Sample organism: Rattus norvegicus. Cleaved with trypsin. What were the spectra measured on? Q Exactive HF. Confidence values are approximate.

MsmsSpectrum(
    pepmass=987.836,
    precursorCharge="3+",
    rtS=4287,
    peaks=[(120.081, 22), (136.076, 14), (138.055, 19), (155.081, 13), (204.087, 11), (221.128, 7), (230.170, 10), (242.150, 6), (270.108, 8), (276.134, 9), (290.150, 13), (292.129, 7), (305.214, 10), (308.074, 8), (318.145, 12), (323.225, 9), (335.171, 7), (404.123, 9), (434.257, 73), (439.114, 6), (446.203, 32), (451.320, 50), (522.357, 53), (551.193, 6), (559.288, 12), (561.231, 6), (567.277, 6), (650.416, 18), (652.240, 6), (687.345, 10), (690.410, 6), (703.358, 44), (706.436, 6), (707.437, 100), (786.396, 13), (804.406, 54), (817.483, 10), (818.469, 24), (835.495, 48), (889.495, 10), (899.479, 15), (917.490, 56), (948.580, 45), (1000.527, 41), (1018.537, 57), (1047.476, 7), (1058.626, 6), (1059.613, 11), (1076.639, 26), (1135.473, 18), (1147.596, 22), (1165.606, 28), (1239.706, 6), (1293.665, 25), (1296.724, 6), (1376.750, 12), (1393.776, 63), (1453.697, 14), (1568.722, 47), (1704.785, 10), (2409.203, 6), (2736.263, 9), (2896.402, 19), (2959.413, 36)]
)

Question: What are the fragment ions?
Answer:
451.320  y1 +K[TMTpro]
522.357  y2 +A
650.416  y3 +Q
707.437  y4 +G
835.495  y5 +Q
948.580  y6 +L
1076.639  y7 +Q
1239.706  y8 +Y
1296.724  y9 +G
1393.776  y10 +P
434.257  b1 +[TMTpro]-E
703.358  b4 +PGD
804.406  b5 +T
917.490  b6 +I
1018.537  b7 +T
1165.606  b8 +F
1293.665  b9 +Q
1453.697  b10 +C[Carbamidomethyl]
1568.722  b11 +D
690.410  y4-NH3
818.469  y5-NH3
1059.613  y7-NH3
1376.750  y10-NH3
786.396  b5-H2O
899.479  b6-H2O
1000.527  b7-H2O
1147.596  b8-H2O
1704.785  b13-H2O
889.495  a6
155.081  int PG
242.150  int QL
270.108  int PGD
276.134  int FQ
292.129  int YQ
318.145  int PGY
404.123  int QC[Carbamidomethyl]D
446.203  int PGYQ
551.193  int FQC[Carbamidomethyl]D
559.288  int PGYQL
687.345  int PGYQLQ
120.081  F immonium
136.076  Y immonium
305.214  cleaved tag

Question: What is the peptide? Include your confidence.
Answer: [TMTpro]-EPGDTITFQC[Carbamidomethyl]DPGYQLQGQAK[TMTpro] - very high, 99%

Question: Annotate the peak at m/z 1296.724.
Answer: It is y9 at m/z 1296.724: the last 9 residues (GYQLQGQAK), charge 1+.